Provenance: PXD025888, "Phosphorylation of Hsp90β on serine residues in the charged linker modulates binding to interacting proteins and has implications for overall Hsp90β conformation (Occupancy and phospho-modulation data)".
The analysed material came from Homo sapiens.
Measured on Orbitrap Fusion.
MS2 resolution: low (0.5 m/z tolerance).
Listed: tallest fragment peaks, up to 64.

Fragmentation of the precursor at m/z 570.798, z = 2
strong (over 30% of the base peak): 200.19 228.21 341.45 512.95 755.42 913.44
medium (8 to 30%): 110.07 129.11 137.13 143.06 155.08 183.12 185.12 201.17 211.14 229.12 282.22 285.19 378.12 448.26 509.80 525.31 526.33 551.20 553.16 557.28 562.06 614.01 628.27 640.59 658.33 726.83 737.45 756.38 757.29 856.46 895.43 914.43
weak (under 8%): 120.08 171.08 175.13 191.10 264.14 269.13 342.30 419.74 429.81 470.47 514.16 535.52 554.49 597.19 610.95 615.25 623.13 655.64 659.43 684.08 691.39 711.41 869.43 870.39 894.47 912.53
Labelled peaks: 185.12 -> y1, 200.19 -> a2, 211.14 -> b2-NH3, 228.21 -> b2, 264.14 -> y2-H2O, 282.22 -> y2, 285.19 -> b3, 378.12 -> y7++, 419.74 -> y8-H2O++, 557.28 -> y5, 562.06 -> parent-H2O++, 658.33 -> y6, 659.43 -> y6 M+1, 755.42 -> y7, 756.38 -> y7 M+1, 856.46 -> y8, 895.43 -> y9-H2O, 913.44 -> y9, 914.43 -> y9 M+1
Ranked matches:
* NLGTPTSSTPR(+10.01) (0.99)
Modifications: a heavy SILAC label on R11; Formula: C40[13C]6H79N11[15N]4O18; Calculated mass: 1139.5810 Da; Matched intensity: 51%; Precursor neutral mass: 1139.581 Da